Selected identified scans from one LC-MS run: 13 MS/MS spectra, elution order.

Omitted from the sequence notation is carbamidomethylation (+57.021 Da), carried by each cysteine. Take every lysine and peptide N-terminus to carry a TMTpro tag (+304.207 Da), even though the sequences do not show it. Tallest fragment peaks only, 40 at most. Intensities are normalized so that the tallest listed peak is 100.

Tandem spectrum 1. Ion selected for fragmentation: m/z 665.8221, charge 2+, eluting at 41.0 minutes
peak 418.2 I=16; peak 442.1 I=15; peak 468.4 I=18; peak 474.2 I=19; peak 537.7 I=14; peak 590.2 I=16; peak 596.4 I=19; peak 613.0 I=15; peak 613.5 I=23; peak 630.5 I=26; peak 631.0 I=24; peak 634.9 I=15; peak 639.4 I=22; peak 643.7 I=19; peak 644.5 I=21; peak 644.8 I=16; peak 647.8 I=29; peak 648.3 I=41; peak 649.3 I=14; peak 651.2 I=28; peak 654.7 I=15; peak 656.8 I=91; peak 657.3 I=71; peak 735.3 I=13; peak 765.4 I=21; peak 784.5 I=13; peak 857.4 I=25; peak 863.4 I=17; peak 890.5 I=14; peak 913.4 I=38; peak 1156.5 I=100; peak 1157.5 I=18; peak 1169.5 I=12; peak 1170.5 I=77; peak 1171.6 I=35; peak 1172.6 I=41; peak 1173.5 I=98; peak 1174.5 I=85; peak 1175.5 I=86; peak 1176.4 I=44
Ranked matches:
1) YQGMEQDR	95%
Calculated monoisotopic mass: 1329.6308 Da | Precursor error: -0.9 ppm | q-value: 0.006 | Precursor neutral mass: 1329.630 Da | Order not shown by the fragments: G3-M4, Q6-D7
Peak assignments:
418.2 → y3
735.3 → y6
863.4 → y7
468.4 → b1
596.4 → b2
784.5 → b4
913.4 → b5
1156.5 → b7
656.8 → p-18^2+
1157.5 → b7 13C

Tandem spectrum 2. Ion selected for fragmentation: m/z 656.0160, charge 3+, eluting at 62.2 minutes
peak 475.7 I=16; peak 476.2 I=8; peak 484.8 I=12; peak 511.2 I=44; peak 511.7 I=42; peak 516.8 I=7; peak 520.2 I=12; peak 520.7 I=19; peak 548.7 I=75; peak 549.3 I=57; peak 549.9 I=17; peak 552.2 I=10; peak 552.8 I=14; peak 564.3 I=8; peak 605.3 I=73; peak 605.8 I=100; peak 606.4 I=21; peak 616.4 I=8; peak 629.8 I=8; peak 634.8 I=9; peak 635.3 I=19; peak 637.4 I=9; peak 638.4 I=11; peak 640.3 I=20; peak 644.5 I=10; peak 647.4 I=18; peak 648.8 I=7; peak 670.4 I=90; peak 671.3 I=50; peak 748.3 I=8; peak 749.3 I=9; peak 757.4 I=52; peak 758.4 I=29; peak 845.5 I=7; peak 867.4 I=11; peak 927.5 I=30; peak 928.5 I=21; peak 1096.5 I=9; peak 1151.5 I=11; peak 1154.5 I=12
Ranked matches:
1) FNTAETAGLSPAANAAR	90%
Calculated monoisotopic mass: 1965.0240 Da | Precursor error: +1.1 ppm | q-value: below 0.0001 | Precursor neutral mass: 1965.026 Da | Order not shown by the fragments: F1-E5, T6-A7, P11-R17
Peak assignments:
670.4 → y7
757.4 → y8
927.5 → y10
867.4 → b5
1096.5 → b8
548.7 → b8^2+
605.3 → b9^2+
648.8 → b10^2+
671.3 → y7 13C
758.4 → y8 13C
928.5 → y10 13C

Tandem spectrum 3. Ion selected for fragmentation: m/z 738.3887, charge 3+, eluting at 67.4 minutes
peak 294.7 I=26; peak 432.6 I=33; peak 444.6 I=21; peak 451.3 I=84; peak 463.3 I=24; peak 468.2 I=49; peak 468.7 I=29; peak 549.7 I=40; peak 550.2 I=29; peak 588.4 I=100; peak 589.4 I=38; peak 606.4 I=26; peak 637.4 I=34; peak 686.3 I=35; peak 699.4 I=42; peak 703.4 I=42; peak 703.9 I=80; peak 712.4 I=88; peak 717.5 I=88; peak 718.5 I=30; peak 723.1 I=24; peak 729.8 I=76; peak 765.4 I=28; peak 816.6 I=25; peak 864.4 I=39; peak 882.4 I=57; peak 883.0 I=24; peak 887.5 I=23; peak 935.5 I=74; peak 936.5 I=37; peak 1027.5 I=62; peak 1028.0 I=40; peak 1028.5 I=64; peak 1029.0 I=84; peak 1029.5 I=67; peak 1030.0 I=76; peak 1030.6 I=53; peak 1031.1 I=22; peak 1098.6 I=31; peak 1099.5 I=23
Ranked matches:
1) GCDQVAYLDAVEHK	99%
Calculated monoisotopic mass: 2212.1443 Da | Precursor error: -0.0 ppm | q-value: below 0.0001 | Precursor neutral mass: 2212.144 Da | Order not shown by the fragments: G1-D3
Peak assignments:
451.3 → y1
588.4 → y2
294.7 → y2^2+
717.5 → y3
816.6 → y4
887.5 → y5
637.4 → b3
765.4 → b4
864.4 → b5
935.5 → b6
1098.6 → b7
549.7 → b7^2+
606.4 → b8^2+
699.4 → b10^2+
444.6 → y9-18^3+ or y5^2+
589.4 → y2 13C
718.5 → y3 13C
936.5 → b6 13C
1099.5 → b7 13C

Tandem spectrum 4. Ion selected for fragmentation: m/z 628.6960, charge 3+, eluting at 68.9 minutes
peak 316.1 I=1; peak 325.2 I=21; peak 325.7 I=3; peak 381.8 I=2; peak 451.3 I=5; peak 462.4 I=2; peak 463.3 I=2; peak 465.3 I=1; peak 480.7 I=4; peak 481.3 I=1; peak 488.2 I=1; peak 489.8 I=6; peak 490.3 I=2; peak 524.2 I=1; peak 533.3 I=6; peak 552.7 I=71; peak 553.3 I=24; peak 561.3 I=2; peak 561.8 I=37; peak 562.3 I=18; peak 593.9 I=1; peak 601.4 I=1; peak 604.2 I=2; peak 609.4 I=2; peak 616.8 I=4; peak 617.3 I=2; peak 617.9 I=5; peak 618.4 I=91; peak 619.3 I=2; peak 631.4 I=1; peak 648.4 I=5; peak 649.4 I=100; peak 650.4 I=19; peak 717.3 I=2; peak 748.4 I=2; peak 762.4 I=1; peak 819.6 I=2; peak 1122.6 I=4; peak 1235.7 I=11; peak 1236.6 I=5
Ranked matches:
1) GAPAFTESGLPTK	99%
Calculated monoisotopic mass: 1883.0650 Da | Precursor error: +0.6 ppm | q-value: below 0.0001 | Precursor neutral mass: 1883.066 Da | Order not shown by the fragments: G1-A4, F5-E7, P11-T12
Peak assignments:
451.3 → y1
649.4 → y3
325.2 → y3^2+
819.6 → y5
601.4 → b4
489.8 → b7^2+
533.3 → b8^2+
1122.6 → b9
561.8 → b9^2+
1235.7 → b10
618.4 → b10^2+
480.7 → b7-18^2+
552.7 → b9-18^2+
609.4 → b10-18^2+
650.4 → y3 13C
1236.6 → b10 13C

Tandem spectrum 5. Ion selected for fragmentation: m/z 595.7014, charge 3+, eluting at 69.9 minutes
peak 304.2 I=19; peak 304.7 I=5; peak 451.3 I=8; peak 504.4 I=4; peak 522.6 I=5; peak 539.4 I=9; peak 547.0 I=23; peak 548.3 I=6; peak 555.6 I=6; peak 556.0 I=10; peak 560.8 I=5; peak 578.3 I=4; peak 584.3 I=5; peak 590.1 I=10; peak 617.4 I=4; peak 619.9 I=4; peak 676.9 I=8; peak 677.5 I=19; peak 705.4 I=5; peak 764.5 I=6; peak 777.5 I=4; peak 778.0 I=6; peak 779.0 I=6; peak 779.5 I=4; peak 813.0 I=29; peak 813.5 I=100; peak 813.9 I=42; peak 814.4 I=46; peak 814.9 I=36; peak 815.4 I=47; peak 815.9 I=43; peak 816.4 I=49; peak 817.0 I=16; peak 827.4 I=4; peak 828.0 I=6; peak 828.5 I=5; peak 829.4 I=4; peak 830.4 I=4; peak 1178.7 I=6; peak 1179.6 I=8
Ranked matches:
1) QALFLSVDRK	90%
Calculated monoisotopic mass: 1784.0805 Da | Precursor error: +1.0 ppm | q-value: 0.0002 | Precursor neutral mass: 1784.082 Da | Order not shown by the fragments: L5-D8
Peak assignments:
451.3 → y1
304.2 → y2^2+
676.9 → y9^2+
504.4 → b2
617.4 → b3
764.5 → b4
1178.7 → b8
705.4 → y3-17

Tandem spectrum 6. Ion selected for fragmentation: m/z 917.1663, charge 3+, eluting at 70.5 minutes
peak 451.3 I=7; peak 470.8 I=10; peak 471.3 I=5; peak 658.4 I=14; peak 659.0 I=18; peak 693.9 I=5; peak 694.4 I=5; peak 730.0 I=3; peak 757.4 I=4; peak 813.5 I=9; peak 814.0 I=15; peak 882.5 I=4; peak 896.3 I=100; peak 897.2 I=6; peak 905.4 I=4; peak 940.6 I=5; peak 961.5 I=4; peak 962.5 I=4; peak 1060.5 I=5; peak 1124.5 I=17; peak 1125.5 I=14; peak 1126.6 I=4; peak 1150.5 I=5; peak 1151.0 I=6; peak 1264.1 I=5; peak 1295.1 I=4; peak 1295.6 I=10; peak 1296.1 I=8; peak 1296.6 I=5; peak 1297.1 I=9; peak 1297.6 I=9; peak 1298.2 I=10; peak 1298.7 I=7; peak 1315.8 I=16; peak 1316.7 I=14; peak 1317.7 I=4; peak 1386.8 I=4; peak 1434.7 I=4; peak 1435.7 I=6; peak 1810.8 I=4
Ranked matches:
1) AM[Oxidation]YAFGYPAAAPYDGKK	90%
Calculated monoisotopic mass: 2748.4767 Da | Precursor error: +0.1 ppm | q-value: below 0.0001 | Precursor neutral mass: 2748.477 Da | Order not shown by the fragments: A1-A4, F5-G6, P8-A10, P12-D14, G15-K16
Peak assignments:
451.3 → y1
940.6 → y3
470.8 → y3^2+
1315.8 → y6
1386.8 → y7
693.9 → y7^2+
813.5 → y10^2+
757.4 → b4
961.5 → b6
1124.5 → b7
1434.7 → b11
905.4 → b14^2+
1297.6 → y6-18
896.3 → b14-18^2+
658.4 → a3 or y6^2+
1125.5 → b7 13C
1316.7 → y6 13C

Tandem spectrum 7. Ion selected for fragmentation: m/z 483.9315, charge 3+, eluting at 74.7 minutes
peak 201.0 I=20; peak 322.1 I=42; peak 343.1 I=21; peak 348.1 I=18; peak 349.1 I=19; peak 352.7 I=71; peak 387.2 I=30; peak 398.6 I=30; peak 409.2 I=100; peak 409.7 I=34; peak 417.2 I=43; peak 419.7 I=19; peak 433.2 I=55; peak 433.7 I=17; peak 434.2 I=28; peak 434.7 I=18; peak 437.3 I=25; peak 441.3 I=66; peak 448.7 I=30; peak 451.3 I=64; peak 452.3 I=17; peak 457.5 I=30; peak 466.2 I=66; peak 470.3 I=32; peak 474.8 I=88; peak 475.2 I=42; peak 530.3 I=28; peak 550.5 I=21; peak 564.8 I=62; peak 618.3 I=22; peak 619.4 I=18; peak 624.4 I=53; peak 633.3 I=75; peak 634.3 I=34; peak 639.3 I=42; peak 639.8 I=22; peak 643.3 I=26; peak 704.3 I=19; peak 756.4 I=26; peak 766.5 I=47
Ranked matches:
1) FDHIPVDFR	99%
Calculated monoisotopic mass: 1448.7737 Da | Precursor error: -0.7 ppm | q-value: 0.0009 | Precursor neutral mass: 1448.773 Da | Order not shown by the fragments: F1-H3, P5-V6, F8-R9
Peak assignments:
322.1 → y2
437.3 → y3
633.3 → y5
704.3 → b3
352.7 → b3^2+
409.2 → b4^2+
564.8 → b7^2+
634.3 → y5 13C

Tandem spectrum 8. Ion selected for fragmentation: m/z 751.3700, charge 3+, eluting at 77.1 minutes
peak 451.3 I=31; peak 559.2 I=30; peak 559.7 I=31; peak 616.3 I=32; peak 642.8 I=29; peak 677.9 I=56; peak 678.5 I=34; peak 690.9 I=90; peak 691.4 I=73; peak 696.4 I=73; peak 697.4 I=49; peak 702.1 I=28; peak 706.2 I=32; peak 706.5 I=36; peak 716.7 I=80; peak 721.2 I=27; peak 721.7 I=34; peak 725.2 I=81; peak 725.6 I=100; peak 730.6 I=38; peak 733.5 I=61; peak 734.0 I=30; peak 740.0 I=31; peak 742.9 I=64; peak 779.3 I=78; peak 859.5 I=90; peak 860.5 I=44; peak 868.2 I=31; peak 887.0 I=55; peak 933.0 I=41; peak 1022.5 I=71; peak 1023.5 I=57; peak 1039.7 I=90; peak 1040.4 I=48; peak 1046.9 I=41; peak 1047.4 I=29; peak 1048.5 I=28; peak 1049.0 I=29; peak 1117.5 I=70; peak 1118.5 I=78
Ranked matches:
1) IYDYYLGGSHNFEVDR	90%
Calculated monoisotopic mass: 2251.0870 Da | Precursor error: +0.5 ppm | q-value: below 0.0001 | Precursor neutral mass: 2251.088 Da | Order not shown by the fragments: I1-D3, G7-H10, N11-F12, E13-D15
Peak assignments:
779.3 → y6
1117.5 → y10
559.7 → y10^2+
696.4 → b3
859.5 → b4
1022.5 → b5
868.2 → b12^2+
1039.7 → b15^2+
860.5 → b4 13C
1023.5 → b5 13C

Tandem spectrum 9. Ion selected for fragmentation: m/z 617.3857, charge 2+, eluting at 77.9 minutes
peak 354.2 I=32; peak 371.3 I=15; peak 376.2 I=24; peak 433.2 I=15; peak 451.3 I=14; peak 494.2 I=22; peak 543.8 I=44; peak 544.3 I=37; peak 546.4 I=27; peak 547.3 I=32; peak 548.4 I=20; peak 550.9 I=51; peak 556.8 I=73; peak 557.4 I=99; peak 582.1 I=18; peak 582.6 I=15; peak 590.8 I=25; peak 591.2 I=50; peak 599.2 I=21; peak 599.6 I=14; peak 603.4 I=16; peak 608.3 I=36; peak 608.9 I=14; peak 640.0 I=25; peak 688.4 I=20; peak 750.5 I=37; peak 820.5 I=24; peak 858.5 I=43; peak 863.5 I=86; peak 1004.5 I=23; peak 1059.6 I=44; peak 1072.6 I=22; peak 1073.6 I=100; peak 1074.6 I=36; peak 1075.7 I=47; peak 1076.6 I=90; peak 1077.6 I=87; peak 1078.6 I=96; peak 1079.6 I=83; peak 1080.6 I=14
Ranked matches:
1) AGLGFIPVR	99%
Calculated monoisotopic mass: 1232.7566 Da | Precursor error: +0.2 ppm | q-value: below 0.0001 | Precursor neutral mass: 1232.757 Da | Order not shown by the fragments: P7-V8
Peak assignments:
371.3 → y3
688.4 → y6
858.5 → y8
376.2 → b1
433.2 → b2
546.4 → b3
603.4 → b4
750.5 → b5
863.5 → b6
1059.6 → b8
608.3 → p-18^2+

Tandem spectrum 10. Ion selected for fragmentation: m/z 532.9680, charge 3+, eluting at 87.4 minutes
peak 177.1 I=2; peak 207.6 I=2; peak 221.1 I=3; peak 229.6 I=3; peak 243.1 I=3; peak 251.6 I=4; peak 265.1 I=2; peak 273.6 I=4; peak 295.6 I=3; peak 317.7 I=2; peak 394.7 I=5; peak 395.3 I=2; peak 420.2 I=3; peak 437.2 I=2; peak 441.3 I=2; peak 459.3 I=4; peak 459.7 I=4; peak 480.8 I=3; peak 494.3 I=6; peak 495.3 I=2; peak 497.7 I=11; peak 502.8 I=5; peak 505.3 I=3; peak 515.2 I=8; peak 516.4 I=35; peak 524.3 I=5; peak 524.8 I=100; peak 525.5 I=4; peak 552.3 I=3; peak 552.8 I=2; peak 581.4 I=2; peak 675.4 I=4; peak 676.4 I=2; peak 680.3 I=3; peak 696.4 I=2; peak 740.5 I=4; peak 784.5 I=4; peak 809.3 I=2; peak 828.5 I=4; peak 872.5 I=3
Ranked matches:
1) LSGLLEDAGYVR	90%
Calculated monoisotopic mass: 1595.8844 Da | Precursor error: -1.4 ppm | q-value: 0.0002 | Precursor neutral mass: 1595.882 Da | Order not shown by the fragments: L1-S2, G3-L4, Y10-R12
Peak assignments:
437.2 → y3
494.3 → y4
680.3 → y6
809.3 → y7
505.3 → b2
675.4 → b4
459.3 → b6^2+
516.4 → b7^2+
552.3 → b8^2+
420.2 → y3-17
495.3 → y4 13C
676.4 → b4 13C

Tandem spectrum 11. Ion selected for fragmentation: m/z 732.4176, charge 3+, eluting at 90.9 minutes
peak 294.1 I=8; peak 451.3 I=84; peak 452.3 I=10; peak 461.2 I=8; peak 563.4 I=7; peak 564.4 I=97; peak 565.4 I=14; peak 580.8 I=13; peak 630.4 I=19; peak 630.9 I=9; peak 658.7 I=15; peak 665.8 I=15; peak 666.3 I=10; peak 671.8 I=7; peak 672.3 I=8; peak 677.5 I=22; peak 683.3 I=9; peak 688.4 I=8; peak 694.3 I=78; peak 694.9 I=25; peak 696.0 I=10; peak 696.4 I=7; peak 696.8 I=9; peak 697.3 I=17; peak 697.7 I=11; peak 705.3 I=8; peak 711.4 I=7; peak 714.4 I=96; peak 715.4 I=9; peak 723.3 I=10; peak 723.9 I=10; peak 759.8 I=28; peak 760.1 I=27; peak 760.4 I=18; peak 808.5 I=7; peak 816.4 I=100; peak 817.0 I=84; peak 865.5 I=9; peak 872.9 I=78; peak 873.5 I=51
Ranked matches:
1) YSNTNYIVAGMIIK	90%
Calculated monoisotopic mass: 2194.2317 Da | Precursor error: -0.3 ppm | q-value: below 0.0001 | Precursor neutral mass: 2194.231 Da | Order not shown by the fragments: Y1-I7
Peak assignments:
451.3 → y1
564.4 → y2
677.5 → y3
808.5 → y4
865.5 → y5
580.8 → b7^2+
630.4 → b8^2+
665.8 → b9^2+
694.3 → b10^2+
759.8 → b11^2+
816.4 → b12^2+
872.9 → b13^2+
452.3 → y1 13C
565.4 → y2 13C

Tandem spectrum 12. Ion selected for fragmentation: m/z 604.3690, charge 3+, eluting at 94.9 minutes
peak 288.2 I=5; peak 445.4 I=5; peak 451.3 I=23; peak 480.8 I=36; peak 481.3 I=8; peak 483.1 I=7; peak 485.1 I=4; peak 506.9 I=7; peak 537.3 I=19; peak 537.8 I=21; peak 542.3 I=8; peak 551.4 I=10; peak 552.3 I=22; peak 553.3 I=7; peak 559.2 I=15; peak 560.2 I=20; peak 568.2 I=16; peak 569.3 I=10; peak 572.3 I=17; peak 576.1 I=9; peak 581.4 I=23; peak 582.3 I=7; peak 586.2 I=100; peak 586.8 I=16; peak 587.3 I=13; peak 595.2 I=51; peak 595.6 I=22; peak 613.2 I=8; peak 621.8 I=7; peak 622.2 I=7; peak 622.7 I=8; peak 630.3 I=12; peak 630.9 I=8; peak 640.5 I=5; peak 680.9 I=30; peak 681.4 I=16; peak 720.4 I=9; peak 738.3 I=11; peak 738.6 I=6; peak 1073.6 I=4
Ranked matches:
1) TQELIAIWTK	90%
Calculated monoisotopic mass: 1810.0850 Da | Precursor error: +0.1 ppm | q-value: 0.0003 | Precursor neutral mass: 1810.085 Da | Order not shown by the fragments: T1-I5
Peak assignments:
451.3 → y1
552.3 → y2
738.3 → y3
445.4 → b5^2+
480.8 → b6^2+
1073.6 → b7
537.8 → b7^2+
680.9 → b9^2+
720.4 → y3-18
630.3 → b8^2+ or y8-18^2+
553.3 → y2 13C

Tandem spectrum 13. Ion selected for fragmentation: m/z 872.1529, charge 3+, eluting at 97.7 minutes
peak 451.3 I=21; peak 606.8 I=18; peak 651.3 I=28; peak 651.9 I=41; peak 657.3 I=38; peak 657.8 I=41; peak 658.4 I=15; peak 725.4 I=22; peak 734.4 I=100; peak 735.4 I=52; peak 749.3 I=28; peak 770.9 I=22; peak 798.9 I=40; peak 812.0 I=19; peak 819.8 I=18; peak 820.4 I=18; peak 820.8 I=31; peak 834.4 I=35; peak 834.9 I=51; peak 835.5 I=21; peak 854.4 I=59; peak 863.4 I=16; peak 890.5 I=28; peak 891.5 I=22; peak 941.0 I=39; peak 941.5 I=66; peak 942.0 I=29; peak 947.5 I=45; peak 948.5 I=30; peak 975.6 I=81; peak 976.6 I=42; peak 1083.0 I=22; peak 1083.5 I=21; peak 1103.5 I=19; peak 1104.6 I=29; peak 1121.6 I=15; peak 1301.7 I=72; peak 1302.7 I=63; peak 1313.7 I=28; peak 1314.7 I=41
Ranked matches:
1) SELLDLPTGAPIGVGGVPFESVR	90%
Calculated monoisotopic mass: 2613.4339 Da | Precursor error: +1.2 ppm | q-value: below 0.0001 | Precursor neutral mass: 2613.437 Da | Order not shown by the fragments: S1-L6, P7-A10, P11-I12, G13-V14, G16-V17, P18-R23
Peak assignments:
734.4 → y6
890.5 → y8
947.5 → y9
1103.5 → y11
1313.7 → y13
657.8 → y13^2+
820.8 → y17^2+
975.6 → b6
1301.7 → b10
651.3 → b10^2+
834.9 → b14^2+
863.4 → b15^2+
941.5 → b17^2+
735.4 → y6 13C
948.5 → y9 13C
976.6 → b6 13C
1302.7 → b10 13C

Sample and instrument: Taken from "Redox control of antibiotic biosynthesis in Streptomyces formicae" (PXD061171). The sample was sourced from Streptomyces formicae. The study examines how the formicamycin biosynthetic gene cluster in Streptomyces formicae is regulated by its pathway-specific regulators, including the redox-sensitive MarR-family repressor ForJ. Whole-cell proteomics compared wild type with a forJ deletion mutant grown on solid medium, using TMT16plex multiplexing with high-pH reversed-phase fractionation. Sample details: material: whole-cell biomass; medium: SFM agar; time: 5 days growth. The peptides come from proteins digested with trypsin. Fragmentation by CID; spectra measured on Orbitrap Eclipse. Expect fragment mass errors of up to 0.5 m/z.